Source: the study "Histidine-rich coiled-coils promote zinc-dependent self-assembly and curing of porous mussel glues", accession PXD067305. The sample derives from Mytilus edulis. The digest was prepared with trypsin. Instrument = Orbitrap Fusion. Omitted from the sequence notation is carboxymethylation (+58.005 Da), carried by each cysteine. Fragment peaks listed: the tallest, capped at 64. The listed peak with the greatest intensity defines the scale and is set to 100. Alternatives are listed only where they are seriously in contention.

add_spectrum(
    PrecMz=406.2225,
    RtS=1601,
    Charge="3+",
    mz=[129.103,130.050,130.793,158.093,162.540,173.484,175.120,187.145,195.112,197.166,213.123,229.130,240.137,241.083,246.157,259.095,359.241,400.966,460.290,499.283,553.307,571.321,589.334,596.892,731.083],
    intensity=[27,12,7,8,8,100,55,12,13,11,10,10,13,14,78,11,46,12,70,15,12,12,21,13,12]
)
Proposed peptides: {"KQLEEETLAR": "very strong, 99%"}
Mods: none
Elemental formula: C51H89N15O19
Calculated mass: 1215.6459 Da
Mass error: -0.2 ppm
Explained intensity: 56%
Organism: Mytilus edulis
Measured neutral mass: 1215.646 Da
Stretches of unproven order: K1-E5
Matched peaks: 158.093 y1-NH3 | 175.120 y1 | 229.130 y2-NH3 | 240.137 b2-NH3 | 241.083 internal-EE-H2O | 246.157 y2 | 259.095 internal-EE | 359.241 y3 | 460.290 y4 | 571.321 y5-H2O | 589.334 y5